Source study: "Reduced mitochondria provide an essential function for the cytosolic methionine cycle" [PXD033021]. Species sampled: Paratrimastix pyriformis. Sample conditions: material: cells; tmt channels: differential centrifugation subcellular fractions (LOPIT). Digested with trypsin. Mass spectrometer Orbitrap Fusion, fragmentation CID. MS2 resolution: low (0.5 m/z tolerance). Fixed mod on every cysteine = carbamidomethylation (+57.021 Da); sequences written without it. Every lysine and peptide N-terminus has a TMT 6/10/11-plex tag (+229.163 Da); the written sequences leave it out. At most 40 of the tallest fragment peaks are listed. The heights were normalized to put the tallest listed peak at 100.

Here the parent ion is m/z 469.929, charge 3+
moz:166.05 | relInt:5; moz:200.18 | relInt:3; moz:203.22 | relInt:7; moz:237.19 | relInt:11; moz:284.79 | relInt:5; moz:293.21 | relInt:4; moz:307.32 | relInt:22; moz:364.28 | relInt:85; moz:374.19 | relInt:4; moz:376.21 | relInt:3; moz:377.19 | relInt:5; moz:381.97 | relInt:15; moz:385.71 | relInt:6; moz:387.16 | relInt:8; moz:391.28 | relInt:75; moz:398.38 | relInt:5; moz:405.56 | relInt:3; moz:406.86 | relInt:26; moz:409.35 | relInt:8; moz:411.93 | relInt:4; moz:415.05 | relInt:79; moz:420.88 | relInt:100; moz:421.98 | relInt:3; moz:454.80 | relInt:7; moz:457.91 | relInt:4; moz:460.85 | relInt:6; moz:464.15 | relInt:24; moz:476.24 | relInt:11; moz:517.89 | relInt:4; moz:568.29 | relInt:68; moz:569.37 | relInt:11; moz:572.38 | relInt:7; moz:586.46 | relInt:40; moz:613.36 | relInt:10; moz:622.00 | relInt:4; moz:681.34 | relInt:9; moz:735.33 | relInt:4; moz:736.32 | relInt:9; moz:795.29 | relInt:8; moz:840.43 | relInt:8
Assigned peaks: y1 +F 166.05, y2 +A 237.19, y3 +H 374.19, y5 +PP 568.29, y5^2 284.79, y6 +L 681.34, y7 +N 795.29, y7^2 398.38, b1 +F 377.19, b2 +V 476.24, b3 +H 613.36, b3^2 307.32, b4^2 +N 364.28, b5 +L 840.43, b5^2 420.88, b7^2 +PP 517.89, b8^2 +H 586.46, b8^3 391.28, b9^2 +A 622.00, b9^3 415.05, p-H2O^3 464.15, y5 iso1 569.37
Peptide call: FVHNLPPHAF - confident, 99%
Modified residues: only the fixed ones
Chemical formula: C66[13C]4H99N16[15N]O14
Explained intensity: 82%
Backbone bonds with an ion: 8 of 9
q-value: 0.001
Protein match: 60S ribosomal protein L35a-1 (PAPYR_3119, A0ABQ8UT20)
Residues: 87-96
Observed mass: 1406.765 Da
Specificity: one end was not made by the enzyme
Order not fixed by the main ion series: none